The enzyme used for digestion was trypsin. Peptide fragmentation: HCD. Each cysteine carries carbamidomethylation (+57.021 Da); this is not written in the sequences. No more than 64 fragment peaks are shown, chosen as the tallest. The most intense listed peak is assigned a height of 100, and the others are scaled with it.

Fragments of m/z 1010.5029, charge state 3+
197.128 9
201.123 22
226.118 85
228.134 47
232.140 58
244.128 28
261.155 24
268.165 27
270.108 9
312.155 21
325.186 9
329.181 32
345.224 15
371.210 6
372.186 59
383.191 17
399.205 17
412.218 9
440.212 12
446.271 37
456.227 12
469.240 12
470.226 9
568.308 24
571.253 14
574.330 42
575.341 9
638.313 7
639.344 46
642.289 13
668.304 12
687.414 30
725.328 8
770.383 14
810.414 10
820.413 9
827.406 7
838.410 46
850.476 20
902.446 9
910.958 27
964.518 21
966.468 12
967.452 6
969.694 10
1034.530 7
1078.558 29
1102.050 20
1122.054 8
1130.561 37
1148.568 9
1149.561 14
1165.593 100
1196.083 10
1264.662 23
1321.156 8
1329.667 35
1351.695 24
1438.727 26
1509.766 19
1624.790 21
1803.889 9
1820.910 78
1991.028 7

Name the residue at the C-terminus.
R, that is, arginine.

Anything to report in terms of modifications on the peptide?
Yes. Reportable: carbamylation on the N-terminus.

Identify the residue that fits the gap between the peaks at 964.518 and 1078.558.
Here the gap is 114.040, a match for asparagine (N) with its residue mass of 114.043.

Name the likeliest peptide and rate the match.
[+43.0058]-TVQPVAMGPDGLPVDASSVSNNYIQTLGR [99%]

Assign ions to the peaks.
197.128 = PV internal, 226.118 = b2-H2O+, 228.134 = VQ internal, 232.140 = y2+, 244.128 = b2+, 268.165 = PVA internal, 270.108 = GPD internal, 312.155 = PVD internal, 325.186 = VQP internal, 345.224 = y3+, 372.186 = b3+, 383.191 = PDGL internal, 399.205 = PVAM internal, 446.271 = y4+, 456.227 = PVAMG internal, 469.240 = b4+, 470.226 = PVDAS internal, 568.308 = b5+, 574.330 = y5+, 639.344 = b6+, 687.414 = y6+, 770.383 = b7+, 827.406 = b8+, 850.476 = y7+, 902.446 = y17-NH3++, 910.958 = y17++, 964.518 = y8+, 1078.558 = y9+, 1102.050 = y21++, 1122.054 = y22-NH3++, 1130.561 = y22++, 1148.568 = y10-NH3+, 1165.593 = y10+, 1196.083 = y23++, 1264.662 = y11+, 1321.156 = y26-NH3++, 1329.667 = y26++, 1351.695 = y12+, 1438.727 = y13+, 1509.766 = y14+, 1624.790 = y15+, 1803.889 = y17-NH3+, 1820.910 = y17+, 1991.028 = y19+

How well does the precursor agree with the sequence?
The calculated value is m/z 1010.5047, and the resulting error is -1.8 ppm.